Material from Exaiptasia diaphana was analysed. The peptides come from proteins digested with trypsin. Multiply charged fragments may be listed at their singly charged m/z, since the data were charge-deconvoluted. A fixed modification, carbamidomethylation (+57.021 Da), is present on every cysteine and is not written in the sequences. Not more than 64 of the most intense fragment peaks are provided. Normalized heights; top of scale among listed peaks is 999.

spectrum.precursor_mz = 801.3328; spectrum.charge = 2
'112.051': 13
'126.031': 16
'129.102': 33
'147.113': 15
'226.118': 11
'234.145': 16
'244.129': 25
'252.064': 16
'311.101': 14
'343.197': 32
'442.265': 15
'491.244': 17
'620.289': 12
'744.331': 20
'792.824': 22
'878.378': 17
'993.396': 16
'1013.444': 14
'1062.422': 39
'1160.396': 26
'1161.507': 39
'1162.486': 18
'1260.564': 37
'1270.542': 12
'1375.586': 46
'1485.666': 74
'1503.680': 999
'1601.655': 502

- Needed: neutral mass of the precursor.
  1600.651 Da; that is (m/z − 1.00728) times 2.

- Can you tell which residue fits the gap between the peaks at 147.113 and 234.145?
  For a gap of 87.032, the match is serine (S), with residue mass 87.032.

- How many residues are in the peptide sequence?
  It has 13 residues.

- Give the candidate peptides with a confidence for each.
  {"KDVVS(ph)DEEEEQSK": 0.99}

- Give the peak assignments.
  129.102 -> y1-H2O+; 147.113 -> y1+; 226.118 -> b2-H2O+; 234.145 -> y2+; 244.129 -> b2+; 343.197 -> b3+; 442.265 -> b4+; 491.244 -> y4+; 620.289 -> y5+; 792.824 -> parent-NH3++; 878.378 -> y7+; 993.396 -> y8+; 1013.444 -> b9-H3PO4+; 1062.422 -> y9-H3PO4+; 1160.396 -> y9+; 1161.507 -> y10-H3PO4+; 1260.564 -> y11-H3PO4+; 1270.542 -> b11-H3PO4+; 1375.586 -> y12-H3PO4+; 1601.655 -> parent+